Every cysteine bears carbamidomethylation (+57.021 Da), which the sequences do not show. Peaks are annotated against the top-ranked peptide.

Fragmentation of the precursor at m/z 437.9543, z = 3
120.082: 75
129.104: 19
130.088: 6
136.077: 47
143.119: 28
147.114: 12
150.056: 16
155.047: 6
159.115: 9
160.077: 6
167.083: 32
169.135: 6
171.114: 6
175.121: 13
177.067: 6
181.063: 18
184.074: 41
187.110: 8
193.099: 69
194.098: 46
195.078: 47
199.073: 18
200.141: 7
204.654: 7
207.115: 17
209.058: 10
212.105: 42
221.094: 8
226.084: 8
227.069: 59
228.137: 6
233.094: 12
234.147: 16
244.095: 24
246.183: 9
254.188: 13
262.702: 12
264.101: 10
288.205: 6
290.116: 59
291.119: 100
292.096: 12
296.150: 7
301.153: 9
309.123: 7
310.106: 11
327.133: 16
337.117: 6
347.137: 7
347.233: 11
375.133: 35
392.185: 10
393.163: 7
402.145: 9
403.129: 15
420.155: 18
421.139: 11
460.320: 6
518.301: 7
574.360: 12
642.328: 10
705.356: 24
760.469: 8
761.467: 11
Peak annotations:
  129.104 b2^2
  130.088 y1-NH3
  147.114 y1
  234.147 y2
  347.233 y3
  460.320 y4
  574.360 y5
  760.469 y7
Call: KKVPVSVNLLSK
Assignment confidence: 90%
Modifications: none | Molecular formula: C60H110N16O16 | Matched intensity: 7% | Bonds covered: 7 of 11 | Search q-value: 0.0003 | From protein: Ribosomal L1 domain-containing protein 1 (RSL1D1, O76021) | Precursor neutral mass: 1310.841 Da

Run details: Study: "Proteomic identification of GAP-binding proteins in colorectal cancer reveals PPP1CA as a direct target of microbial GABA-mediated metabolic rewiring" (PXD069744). Origin (species): Homo sapiens. Recorded for this sample: strain: RKO; material: cell lysate; health: colorectal cancer; treatment: vehicle (DMSO). The digesting enzyme was trypsin. Fragmentation by HCD; spectra measured on Orbitrap Fusion Lumos.